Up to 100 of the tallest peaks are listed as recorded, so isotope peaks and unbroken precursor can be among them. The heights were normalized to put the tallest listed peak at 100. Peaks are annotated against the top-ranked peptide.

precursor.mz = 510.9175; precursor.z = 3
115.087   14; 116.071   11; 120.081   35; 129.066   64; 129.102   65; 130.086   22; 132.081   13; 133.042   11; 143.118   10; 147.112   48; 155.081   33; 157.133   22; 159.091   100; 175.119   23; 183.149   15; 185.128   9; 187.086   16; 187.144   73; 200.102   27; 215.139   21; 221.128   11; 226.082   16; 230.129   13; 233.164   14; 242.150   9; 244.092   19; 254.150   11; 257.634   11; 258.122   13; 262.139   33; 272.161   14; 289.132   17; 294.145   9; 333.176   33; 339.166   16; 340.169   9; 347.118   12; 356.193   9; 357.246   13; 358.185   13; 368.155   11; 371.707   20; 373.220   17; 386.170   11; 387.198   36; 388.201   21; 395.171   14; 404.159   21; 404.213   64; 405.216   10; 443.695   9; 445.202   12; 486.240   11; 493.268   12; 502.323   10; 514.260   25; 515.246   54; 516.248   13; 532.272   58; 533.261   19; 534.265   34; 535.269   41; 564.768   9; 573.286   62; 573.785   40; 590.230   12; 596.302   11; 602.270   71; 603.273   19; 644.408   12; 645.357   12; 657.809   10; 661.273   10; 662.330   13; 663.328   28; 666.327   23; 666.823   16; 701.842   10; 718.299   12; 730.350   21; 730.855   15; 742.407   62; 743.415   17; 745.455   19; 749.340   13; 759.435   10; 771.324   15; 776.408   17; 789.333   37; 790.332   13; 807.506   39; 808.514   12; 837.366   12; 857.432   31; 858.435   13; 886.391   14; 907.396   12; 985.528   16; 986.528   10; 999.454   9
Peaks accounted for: 147.112 y1 +K, 262.139 y2 +D, 333.176 y3 +A, 404.213 y4 +A, 532.272 y5 +Q, 645.357 y6 +L, 742.407 y7 +P, 371.707 y7^2+, 857.432 y8 +D, 985.528 y9 +K, 493.268 y9^2+, 573.286 y10^2+ +C(+57.02), 666.327 y11^2+ +W, 701.842 y12^2+ +A, 730.350 y13^2+ +G, 129.066 b2 +AG, 200.102 b3 +A, 789.333 b7, 395.171 b7^2+, 886.391 b8 +P, 443.695 b8^2+, 129.102 y1-H2O, 130.086 y1-NH3, 514.260 y5-H2O, 515.246 y5-NH3, 257.634 y5-H2O^2+, 564.768 y10-NH3^2+, 657.809 y11-NH3^2+, 771.324 b7-H2O, 230.129 int(AW-CO), 242.150 int(LQ), 258.122 int(AW), 289.132 int(C(+57.02)K), 347.118 int(WC(+57.02)), 386.170 int(QAAD), 404.159 int(C(+57.02)KD), 590.230 int(WC(+57.02)KD), 596.302 int(PLQAAD), 133.042 C(cam) immonium, 159.091 W immonium, 405.216 y4 isotope, 516.248 y5-NH3 isotope, 573.785 y10^2+ isotope, 666.823 y11^2+ isotope, 730.855 y13^2+ isotope, 743.415 y7 isotope, 790.332 b7 isotope, 858.435 y8 isotope, 986.528 y9 isotope
Potential peptides:
* AGAWC(+57.02)KDPLQAADK, 99%
Mods: carbamidomethylation on C5
Mass error: +0.7 ppm
Bonds covered: 13 of 13
Species: Homo sapiens
Neutral mass: 1529.731 Da
Order not fixed by the main ion series: none

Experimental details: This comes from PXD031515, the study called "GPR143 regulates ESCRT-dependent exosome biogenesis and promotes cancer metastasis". The sample originates from Homo sapiens. Instrument of acquisition: Q Exactive.